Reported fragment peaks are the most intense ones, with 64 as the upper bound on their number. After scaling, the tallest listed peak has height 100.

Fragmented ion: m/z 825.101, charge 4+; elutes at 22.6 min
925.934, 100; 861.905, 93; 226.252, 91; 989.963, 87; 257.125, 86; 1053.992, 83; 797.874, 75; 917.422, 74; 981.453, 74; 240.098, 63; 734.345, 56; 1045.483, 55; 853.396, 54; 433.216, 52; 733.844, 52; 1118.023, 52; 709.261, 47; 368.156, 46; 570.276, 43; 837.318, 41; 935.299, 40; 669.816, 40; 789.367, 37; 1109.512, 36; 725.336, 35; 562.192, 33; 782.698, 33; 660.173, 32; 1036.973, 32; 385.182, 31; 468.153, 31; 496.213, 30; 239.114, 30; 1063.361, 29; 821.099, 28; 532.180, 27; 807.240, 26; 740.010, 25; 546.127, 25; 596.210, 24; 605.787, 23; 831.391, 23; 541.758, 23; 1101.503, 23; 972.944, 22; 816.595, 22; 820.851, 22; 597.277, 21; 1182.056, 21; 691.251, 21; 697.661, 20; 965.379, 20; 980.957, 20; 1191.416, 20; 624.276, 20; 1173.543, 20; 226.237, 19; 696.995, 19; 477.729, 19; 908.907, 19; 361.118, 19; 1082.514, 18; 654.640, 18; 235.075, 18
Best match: SM(+15.99)S(+79.97)GSGGFQQQQQQQQQQQQQQQHGNSR
Assignment confidence: tentative, 60%
Not ruled out: SM(+15.99)SGS(+79.97)GGFQQQQQQQQQQQQQQQHGNSR (doubtful, 25%); S(+79.97)M(+15.99)SGSGGFQQQQQQQQQQQQQQQHGNSR (doubtful, 10%)
Explained peaks for the first candidate: y4 = 433.216, y5 = 570.276, y8^2+ = 477.729, y9 = 1082.514, y9^2+ = 541.758, y10^2+ = 605.787, y11^2+ = 669.816, y12^2+ = 733.844, y13^2+ = 797.874, y14^2+ = 861.905, y15^2+ = 925.934, y16^2+ = 989.963, y17^2+ = 1053.992, y18^2+ = 1118.023, y19^2+ = 1182.056, b2 = 235.075, b5 = 546.127, b7 = 660.173, b8 = 807.240, b9 = 935.299, b10 = 1063.361, b11 = 1191.416, y10-17^2+ = 597.277, y12-17^2+ = 725.336, y13-17^2+ = 789.367, y14-17^2+ = 853.396, y15-17^2+ = 917.422, y16-18^2+ = 980.957, y16-17^2+ = 981.453, y17-17^2+ = 1045.483, y18-17^2+ = 1109.512, y19-17^2+ = 1173.543, b4-98 = 361.118, b7-98 = 562.192, b8-98 = 709.261, b9-98 = 837.318, b10-98 = 965.379, precursor-17^4+ = 820.851, internal-QQ = 257.125, internal-QQQ = 385.182, y12^2+ isotope = 734.345, precursor-17^4+ isotope = 821.099

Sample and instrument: Organism of origin: Arabidopsis thaliana. Experimental condition: strain: Col-0; genotype: wild type; material: shoot; treatment: abscisic acid (ABA); dose: 50 µM; time: 90 min; extract: phosphopeptide enrichment (HAMMOC). The sample was digested using trypsin. Acquired on Q Exactive with HCD.